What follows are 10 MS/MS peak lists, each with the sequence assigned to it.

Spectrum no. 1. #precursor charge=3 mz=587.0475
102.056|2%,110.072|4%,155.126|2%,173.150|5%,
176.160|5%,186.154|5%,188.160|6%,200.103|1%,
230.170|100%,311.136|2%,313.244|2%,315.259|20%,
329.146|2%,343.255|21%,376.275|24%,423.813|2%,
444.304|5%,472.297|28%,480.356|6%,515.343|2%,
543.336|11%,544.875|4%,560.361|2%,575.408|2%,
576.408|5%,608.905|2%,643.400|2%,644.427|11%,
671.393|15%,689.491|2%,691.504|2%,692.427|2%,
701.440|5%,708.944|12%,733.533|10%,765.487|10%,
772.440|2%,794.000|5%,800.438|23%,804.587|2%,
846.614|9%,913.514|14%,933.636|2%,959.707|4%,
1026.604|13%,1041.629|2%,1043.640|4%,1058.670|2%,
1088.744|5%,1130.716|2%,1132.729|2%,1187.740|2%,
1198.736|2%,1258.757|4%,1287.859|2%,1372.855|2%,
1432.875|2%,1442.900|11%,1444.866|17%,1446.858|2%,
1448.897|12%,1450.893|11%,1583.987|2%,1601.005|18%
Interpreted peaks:
376.275 y1 +K[+229.1629]
733.533 y2 +K[+229.1629]
846.614 y3 +L
423.813 y3++
959.707 y4 +L
480.356 y4++
1088.744 y5 +E
544.875 y5++
608.905 y6++ +Q
644.427 y7++ +A
708.944 y8++ +E
343.255 b1 +[+229.1629]-I
472.297 b2 +E
543.336 b3 +A
671.393 b4 +Q
800.438 b5 +E
913.514 b6 +L
1026.604 b7 +L
692.427 b8++ +K[+229.1629]
315.259 a1
444.304 a2
515.343 a3
643.400 a4
772.440 a5
200.103 int(AQ)
311.136 int(EAQ-H2O)
329.146 int(EAQ)
102.056 imm E
230.170 whole tag
Candidates, best first:
1) [+229.1629]-IEAQELLK[+229.1629]K[+229.1629]: very strong
Formula: C72[13C]12H146N15[15N]3O21
Precursor mass error: -1.0 ppm
Intensity explained: 68%
Bond coverage: 8 of 8
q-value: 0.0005
From protein: Tyrosine-protein kinase Fer (FER, P16591)

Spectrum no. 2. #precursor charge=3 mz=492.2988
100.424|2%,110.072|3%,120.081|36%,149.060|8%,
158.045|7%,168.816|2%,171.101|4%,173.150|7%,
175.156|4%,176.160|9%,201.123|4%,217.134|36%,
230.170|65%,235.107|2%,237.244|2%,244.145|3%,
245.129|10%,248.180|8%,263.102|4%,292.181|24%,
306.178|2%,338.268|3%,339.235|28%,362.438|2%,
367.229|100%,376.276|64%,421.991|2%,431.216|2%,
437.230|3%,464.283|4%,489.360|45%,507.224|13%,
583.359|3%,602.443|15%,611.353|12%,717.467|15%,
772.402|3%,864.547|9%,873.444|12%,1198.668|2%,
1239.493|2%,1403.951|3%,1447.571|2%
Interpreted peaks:
376.276 y1 +K[+229.1629]
489.360 y2 +L
602.443 y3 +L
717.467 y4 +D
864.547 y5 +F
367.229 b1 +[+229.1629]-H
464.283 b2 +P
611.353 b3 +F
306.178 b3++
873.444 b5 +FD
437.230 b5++
339.235 a1
583.359 a3
217.134 int(PF-CO)
235.107 int(FD-CO)
245.129 int(PF)
263.102 int(FD)
507.224 int(PFFD)
110.072 imm H
120.081 imm F
230.170 whole tag
Candidates, best first:
1) [+229.1629]-HPFFDLLK[+229.1629]: very strong
Formula: C67[13C]8H113N13[15N]2O15
Precursor mass error: -0.3 ppm
Intensity explained: 82%
Bond coverage: 7 of 7
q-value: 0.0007

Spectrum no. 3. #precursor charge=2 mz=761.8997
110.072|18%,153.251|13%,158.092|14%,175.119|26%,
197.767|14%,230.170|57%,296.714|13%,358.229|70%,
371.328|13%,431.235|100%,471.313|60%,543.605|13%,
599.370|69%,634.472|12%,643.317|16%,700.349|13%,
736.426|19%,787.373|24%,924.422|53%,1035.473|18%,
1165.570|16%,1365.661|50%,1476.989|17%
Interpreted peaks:
175.119 y1 +R
431.235 y3 +QQ
643.317 y5 +PD
787.373 y7 +SG
924.422 y8 +H
1165.570 y10 +LQ
358.229 b1 +[+229.1629]-Q
471.313 b2 +L
599.370 b3 +Q
736.426 b4 +H
158.092 y1-NH3
110.072 imm H
230.170 whole tag
Candidates, best first:
1) [+229.1629]-QLQHSGPDQQR: very strong
Formula: C60[13C]4H104N21[15N]O21
Precursor mass error: -0.2 ppm
Intensity explained: 76%
Bond coverage: 7 of 10
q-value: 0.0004
From protein: Tyrosine-protein kinase JAK3 (JAK3, P52333)

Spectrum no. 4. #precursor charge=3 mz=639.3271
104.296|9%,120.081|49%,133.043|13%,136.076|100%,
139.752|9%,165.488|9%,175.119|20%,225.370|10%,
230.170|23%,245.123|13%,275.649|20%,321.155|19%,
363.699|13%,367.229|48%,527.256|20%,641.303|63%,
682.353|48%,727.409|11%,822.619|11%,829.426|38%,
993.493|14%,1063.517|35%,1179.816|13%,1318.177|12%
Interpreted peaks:
175.119 y1 +R
682.353 y6
829.426 y7 +F
1063.517 y9 +AY
367.229 b1 +[+229.1629]-H
527.256 b2 +C[+57.0215]
641.303 b3 +N
321.155 b3++
245.123 y2-NH3
120.081 imm F
133.043 imm C(cam)
136.076 imm Y
230.170 whole tag
Candidates, best first:
1) [+229.1629]-HC[+57.0215]NIVAYFGSYLSR: very strong
Formula: C84[13C]4H131N22[15N]O23S
Precursor mass error: -1.0 ppm
Intensity explained: 79%
Bond coverage: 7 of 13
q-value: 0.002
From protein: Mitogen-activated protein kinase kinase kinase kinase 5 (MAP4K5, Q9Y4K4)

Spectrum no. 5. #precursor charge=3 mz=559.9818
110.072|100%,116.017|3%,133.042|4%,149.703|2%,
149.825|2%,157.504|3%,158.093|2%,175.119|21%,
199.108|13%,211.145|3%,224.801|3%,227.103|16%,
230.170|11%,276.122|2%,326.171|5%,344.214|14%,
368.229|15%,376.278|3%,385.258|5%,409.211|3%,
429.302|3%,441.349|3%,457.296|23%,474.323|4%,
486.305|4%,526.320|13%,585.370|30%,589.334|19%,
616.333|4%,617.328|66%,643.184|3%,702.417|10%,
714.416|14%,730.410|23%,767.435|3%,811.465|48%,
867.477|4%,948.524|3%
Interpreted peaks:
175.119 y1 +R
385.258 y3 +PL
486.305 y4 +T
585.370 y5 +V
714.416 y6 +E
811.465 y7 +P
948.524 y8 +H
344.214 b1 +[+229.1629]-N
457.296 b2 +L
617.328 b3 +C[+57.0215]
730.410 b4 +I
867.477 b5 +H
158.093 y1-NH3
368.229 y3-NH3
429.302 a2
589.334 a3
702.417 a4
199.108 int(TP)
211.145 int(PL)
227.103 int(PE)
326.171 int(PEV)
110.072 imm H
133.042 imm C(cam)
230.170 whole tag
Candidates, best first:
1) [+229.1629]-NLC[+57.0215]IHPEVTPLR: very strong
Formula: C71[13C]4H125N20[15N]O20S
Precursor mass error: +0.0 ppm
Intensity explained: 90%
Bond coverage: 10 of 11
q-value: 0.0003
From protein: General transcription and DNA repair factor IIH helicase subunit XPD (ERCC2, P18074)

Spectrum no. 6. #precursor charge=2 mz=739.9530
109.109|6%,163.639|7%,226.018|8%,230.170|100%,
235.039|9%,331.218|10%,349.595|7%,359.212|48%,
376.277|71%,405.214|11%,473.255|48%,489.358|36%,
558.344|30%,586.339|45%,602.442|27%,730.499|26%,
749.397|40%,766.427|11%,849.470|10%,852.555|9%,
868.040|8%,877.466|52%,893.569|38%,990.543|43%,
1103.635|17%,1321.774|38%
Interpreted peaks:
376.277 y1 +K[+229.1629]
489.358 y2 +I
602.442 y3 +L
730.499 y4 +Q
893.569 y5 +Y
359.212 b1 +[+229.1629]-E
473.255 b2 +N
586.339 b3 +L
749.397 b4 +Y
877.466 b5 +Q
990.543 b6 +L
1103.635 b7 +I
331.218 a1
558.344 a3
849.470 a5
405.214 int(LYQ)
230.170 whole tag
Candidates, best first:
1) [+229.1629]-ENLYQLIK[+229.1629]: very strong
Formula: C63[13C]8H117N13[15N]2O18
Precursor mass error: +0.3 ppm
Intensity explained: 86%
Bond coverage: 7 of 7
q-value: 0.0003
From protein: Serine/threonine-protein kinase ICK (CILK1, Q9UPZ9)

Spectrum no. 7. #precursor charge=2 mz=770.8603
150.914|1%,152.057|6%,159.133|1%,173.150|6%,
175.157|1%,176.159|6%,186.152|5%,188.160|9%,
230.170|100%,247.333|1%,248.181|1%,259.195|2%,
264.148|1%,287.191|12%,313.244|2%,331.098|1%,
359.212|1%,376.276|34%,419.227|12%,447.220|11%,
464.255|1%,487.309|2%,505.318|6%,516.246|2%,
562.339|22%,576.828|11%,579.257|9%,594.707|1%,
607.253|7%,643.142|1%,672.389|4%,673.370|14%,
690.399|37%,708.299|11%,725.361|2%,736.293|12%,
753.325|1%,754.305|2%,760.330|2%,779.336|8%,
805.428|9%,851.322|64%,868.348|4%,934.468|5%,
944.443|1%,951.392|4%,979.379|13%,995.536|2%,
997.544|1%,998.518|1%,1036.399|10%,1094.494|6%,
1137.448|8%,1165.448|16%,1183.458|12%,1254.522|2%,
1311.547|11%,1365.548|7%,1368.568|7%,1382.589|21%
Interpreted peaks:
376.276 y1 +K[+229.1629]
505.318 y2 +E
562.339 y3 +G
690.399 y4 +Q
805.428 y5 +D
934.468 y6 +E
1094.494 y7 +C[+57.0215]
1254.522 y8 +C[+57.0215]
287.191 b1 +[+229.1629]-G
447.220 b2 +C[+57.0215]
607.253 b3 +C[+57.0215]
736.293 b4 +E
851.322 b5 +D
979.379 b6 +Q
1036.399 b7 +G
1165.448 b8 +E
487.309 y2-H2O
672.389 y4-H2O
673.370 y4-NH3
259.195 a1
419.227 a2
579.257 a3
708.299 a4
1137.448 a8
230.170 whole tag
Candidates, best first:
1) [+229.1629]-GC[+57.0215]C[+57.0215]EDQGEK[+229.1629]: very strong
Formula: C55[13C]8H103N15[15N]2O23S2
Precursor mass error: -0.2 ppm
Intensity explained: 75%
Bond coverage: 8 of 8
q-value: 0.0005
From protein: Non-receptor tyrosine-protein kinase TYK2 (TYK2, P29597)

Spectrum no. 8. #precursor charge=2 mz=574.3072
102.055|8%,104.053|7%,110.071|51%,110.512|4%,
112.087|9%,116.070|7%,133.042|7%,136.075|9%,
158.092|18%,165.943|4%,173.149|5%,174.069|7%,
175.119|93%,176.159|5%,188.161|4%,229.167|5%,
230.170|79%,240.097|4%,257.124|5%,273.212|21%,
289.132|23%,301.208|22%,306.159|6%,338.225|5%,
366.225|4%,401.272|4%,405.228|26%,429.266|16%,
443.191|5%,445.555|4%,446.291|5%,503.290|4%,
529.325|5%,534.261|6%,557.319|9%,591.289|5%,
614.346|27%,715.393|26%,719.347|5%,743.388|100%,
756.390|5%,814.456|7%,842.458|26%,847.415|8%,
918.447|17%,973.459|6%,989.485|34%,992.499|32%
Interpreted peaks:
175.119 y1 +R
306.159 y2 +M
405.228 y3 +V
591.289 y5 +GE
719.347 y6 +Q
847.415 y7 +Q
301.208 b1 +[+229.1629]-A
429.266 b2 +Q
557.319 b3 +Q
614.346 b4 +G
743.388 b5 +E
842.458 b6 +V
158.092 y1-NH3
289.132 y2-NH3
273.212 a1
401.272 a2
529.325 a3
715.393 a5
257.124 int(QQ)
443.191 int(QQGE)
102.055 imm E
104.053 imm M
112.087 imm R-NH3
230.170 whole tag
Candidates, best first:
1) [+229.1629]-AQQGEVMR: very strong
Formula: C44[13C]4H83N14[15N]O15S
Precursor mass error: -1.7 ppm
Intensity explained: 70%
Bond coverage: 7 of 7
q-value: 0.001
From protein: Exportin-5 (XPO5, Q9HAV4)

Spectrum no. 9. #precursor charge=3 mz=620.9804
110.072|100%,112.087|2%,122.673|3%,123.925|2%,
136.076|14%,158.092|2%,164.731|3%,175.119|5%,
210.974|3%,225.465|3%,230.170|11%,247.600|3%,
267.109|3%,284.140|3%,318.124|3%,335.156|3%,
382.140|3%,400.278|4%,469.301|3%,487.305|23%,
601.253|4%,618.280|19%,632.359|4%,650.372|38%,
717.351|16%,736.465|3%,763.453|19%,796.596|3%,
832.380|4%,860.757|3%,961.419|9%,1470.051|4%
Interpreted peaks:
175.119 y1 +R
335.156 y2 +C[+57.0215]
618.280 y4 +PW
717.351 y5 +V
832.380 y6 +D
961.419 y7 +E
400.278 b2 +[+229.1629]-GL
487.305 b3 +S
650.372 b4 +Y
763.453 b5 +L
158.092 y1-NH3
318.124 y2-NH3
601.253 y4-NH3
469.301 b3-H2O
632.359 b4-H2O
267.109 int(HE)
284.140 int(PW)
110.072 imm H
112.087 imm R-NH3
136.076 imm Y
230.170 whole tag
Candidates, best first:
1) [+229.1629]-GLSYLHEDVPWC[+57.0215]R: very strong
Formula: C81[13C]4H126N21[15N]O23S
Precursor mass error: +0.1 ppm
Intensity explained: 90%
Bond coverage: 10 of 12
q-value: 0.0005
From protein: Activin receptor type-2B (ACVR2B, Q13705)

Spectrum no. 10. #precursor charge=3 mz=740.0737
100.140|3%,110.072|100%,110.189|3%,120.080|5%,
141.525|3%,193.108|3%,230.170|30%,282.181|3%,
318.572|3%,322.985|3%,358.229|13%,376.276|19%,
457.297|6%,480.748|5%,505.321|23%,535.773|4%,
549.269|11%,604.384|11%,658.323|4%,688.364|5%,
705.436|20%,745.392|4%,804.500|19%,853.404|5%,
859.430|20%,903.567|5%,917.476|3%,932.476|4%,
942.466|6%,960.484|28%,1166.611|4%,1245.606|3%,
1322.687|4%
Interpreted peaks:
376.276 y1 +K[+229.1629]
505.321 y2 +E
604.384 y3 +V
705.436 y4 +T
804.500 y5 +V
903.567 y6 +V
358.229 b1 +[+229.1629]-Q
457.297 b2 +V
688.364 b4 +C[+57.0215]A
745.392 b5 +G
859.430 b6 +N
960.484 b7 +T
549.269 b8++ +H
658.323 b10++ +FA
942.466 b7-H2O
932.476 a7
110.072 imm H
120.080 imm F
230.170 whole tag
Candidates, best first:
1) [+229.1629]-QVC[+57.0215]AGNTHFAVVTVEK[+229.1629]: very strong
Formula: C92[13C]8H162N24[15N]2O28S
Precursor mass error: +0.5 ppm
Intensity explained: 87%
Bond coverage: 13 of 15
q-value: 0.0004
From protein: Serine/threonine-protein kinase Nek9 (NEK9, Q8TD19)

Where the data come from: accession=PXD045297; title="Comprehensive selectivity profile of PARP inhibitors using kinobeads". Taxon: Homo sapiens. Digestion enzyme: trypsin.